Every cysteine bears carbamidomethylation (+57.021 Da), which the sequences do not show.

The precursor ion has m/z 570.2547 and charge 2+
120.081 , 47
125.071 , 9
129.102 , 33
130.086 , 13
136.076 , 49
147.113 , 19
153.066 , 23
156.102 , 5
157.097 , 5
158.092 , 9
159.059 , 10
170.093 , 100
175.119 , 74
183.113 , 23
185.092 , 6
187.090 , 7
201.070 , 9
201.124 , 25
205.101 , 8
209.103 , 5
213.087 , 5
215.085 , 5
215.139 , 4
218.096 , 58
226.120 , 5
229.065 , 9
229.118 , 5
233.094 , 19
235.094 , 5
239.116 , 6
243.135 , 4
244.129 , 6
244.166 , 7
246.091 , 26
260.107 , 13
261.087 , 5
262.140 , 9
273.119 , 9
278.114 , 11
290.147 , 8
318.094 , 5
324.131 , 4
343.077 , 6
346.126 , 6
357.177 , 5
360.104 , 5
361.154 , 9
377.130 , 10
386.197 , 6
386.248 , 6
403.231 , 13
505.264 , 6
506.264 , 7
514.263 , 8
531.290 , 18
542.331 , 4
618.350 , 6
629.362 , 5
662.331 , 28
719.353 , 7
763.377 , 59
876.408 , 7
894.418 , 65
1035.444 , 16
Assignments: [(175.119, "y1 +R"), (290.147, "y2 +D"), (403.231, "y3 +L"), (531.290, "y4 +Q"), (662.331, "y5 +M"), (763.377, "y6 +T"), (894.418, "y7 +M"), (246.091, "b2 +NM"), (377.130, "b3 +M"), (158.092, "y1-NH3"), (273.119, "y2-NH3"), (514.263, "y4-NH3"), (876.408, "y7-H2O"), (229.065, "b2-NH3"), (360.104, "b3-NH3"), (218.096, "a2"), (201.124, "LD-CO internal"), (205.101, "MT-CO internal"), (215.085, "MT-H2O internal"), (229.118, "LD internal"), (233.094, "MT internal"), (260.107, "MQ internal"), (357.177, "QLD internal"), (361.154, "TMQ internal")]
Peptide: NMMTMQLDR
Reliability: 99%
Alternative assignments: none
Modifications: none
Elemental formula: C44H78N14O15S3
Calculated monoisotopic mass: 1138.4933 Da
Matched intensity: 49%
Bonds covered: 7 of 8
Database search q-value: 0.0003
Protein: Lipoprotein (TDE_2188, Q73KM9)
Protein positions: 190-198
Species: Treponema denticola
Precursor neutral mass: 1138.495 Da
Order not fixed by the main ion series: N1-M2

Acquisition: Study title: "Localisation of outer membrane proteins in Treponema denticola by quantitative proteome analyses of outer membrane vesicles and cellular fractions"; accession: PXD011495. Sample origin: Treponema denticola ATCC 35405. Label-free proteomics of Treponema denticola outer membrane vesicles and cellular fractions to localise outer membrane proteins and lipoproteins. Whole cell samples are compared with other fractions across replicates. Sample conditions: strain: ATCC 35405. Protease used: trypsin. Run on Q Exactive, fragmented with HCD.